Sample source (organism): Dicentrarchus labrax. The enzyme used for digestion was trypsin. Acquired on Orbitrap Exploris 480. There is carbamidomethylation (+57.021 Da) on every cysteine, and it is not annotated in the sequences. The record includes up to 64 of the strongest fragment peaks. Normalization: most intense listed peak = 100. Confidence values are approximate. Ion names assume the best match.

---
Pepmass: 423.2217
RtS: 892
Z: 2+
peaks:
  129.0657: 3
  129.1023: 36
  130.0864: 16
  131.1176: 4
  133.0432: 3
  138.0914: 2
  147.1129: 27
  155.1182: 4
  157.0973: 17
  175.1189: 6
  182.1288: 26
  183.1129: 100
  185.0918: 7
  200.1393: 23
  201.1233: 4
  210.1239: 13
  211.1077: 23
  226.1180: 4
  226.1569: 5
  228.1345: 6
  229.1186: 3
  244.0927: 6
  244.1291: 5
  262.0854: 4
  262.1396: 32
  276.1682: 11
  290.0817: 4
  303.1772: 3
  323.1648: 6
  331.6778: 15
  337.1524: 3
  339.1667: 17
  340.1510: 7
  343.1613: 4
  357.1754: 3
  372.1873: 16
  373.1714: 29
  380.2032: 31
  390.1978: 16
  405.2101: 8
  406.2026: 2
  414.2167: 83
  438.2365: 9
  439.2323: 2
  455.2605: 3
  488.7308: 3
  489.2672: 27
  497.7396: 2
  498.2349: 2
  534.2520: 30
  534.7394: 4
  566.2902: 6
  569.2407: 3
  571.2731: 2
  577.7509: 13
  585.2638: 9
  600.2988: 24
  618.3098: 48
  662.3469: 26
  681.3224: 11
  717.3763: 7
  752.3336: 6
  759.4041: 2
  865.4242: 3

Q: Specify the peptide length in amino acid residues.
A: Number of residues: 7.

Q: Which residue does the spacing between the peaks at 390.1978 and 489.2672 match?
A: With a residue mass of 99.0684, valine (V) matches the gap of 99.0694.

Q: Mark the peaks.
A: 147.1129 -> y1+ | 262.1396 -> y2+ | 390.1978 -> y3+ | 489.2672 -> y4+ | 618.3098 -> y5+ | 717.3763 -> y6+ | 228.1345 -> b2+ | 357.1754 -> b3+ | 129.1023 -> y1-H2O+ | 130.0864 -> y1-NH3+ | 244.1291 -> y2-H2O+ | 372.1873 -> y3-H2O+ | 373.1714 -> y3-NH3+ | 600.2988 -> y5-H2O+ | 210.1239 -> b2-H2O+ | 211.1077 -> b2-NH3+ | 339.1667 -> b3-H2O+ | 340.1510 -> b3-NH3+ | 438.2365 -> b4-H2O+ | 566.2902 -> b5-H2O+ | 681.3224 -> b6-H2O+ | 200.1393 -> a2+ | 414.2167 -> precursor-H2O++ | 201.1233 -> VE-CO internal | 229.1186 -> VE internal | 244.0927 -> QD internal | 343.1613 -> VQD internal

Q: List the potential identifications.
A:
- QVEVQDK (very strong)

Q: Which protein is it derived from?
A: Alpha-2-macroglobulin (LOC127362165, A0A8P4G730), residues 522 to 528 (other genes whose proteins hold it: 1).

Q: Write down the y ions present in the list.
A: y1, y2, y3, y4, y5 and y6.